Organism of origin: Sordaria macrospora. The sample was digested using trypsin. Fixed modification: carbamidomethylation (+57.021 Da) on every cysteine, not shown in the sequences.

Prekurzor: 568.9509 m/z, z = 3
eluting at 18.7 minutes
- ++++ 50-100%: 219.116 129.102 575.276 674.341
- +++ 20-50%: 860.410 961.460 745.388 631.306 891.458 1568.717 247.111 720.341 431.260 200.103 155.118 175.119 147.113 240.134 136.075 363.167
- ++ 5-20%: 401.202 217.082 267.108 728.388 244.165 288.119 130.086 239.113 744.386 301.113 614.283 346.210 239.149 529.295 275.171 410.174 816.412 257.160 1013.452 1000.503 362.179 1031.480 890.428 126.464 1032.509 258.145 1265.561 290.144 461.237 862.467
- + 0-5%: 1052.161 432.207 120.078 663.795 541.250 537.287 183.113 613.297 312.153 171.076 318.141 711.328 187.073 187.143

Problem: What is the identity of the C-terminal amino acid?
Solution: Lysine, symbol K.

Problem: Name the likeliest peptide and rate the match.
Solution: SKSEAQLTDAVNDAQK [firm, 99%]

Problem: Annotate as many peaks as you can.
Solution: 129.102 is y1-H2O+; 575.276 is y5+; 674.341 is y6+; 860.410 is y8+; 961.460 is y9+; 745.388 is y7+; 631.306 is b6+; 147.113 is y1+; 288.119 is int. SEA; 130.086 is y1-NH3+; 744.386 is b7+; 301.113 is int. NDA; 614.283 is b6-NH3+; 346.210 is y3+; 275.171 is y2+; 257.160 is y2-H2O+; 258.145 is y2-NH3+; 461.237 is y4+; 432.207 is b4+; 613.297 is b6-H2O+
Probable second peptide in the scan: M[Oxidation]VYAQKPLDG, 2+, precursor 569.28. Ions: 247.111 is b2+; 401.202 is y4+; 410.174 is b3+; 529.295 is y5+; 891.458 is y8+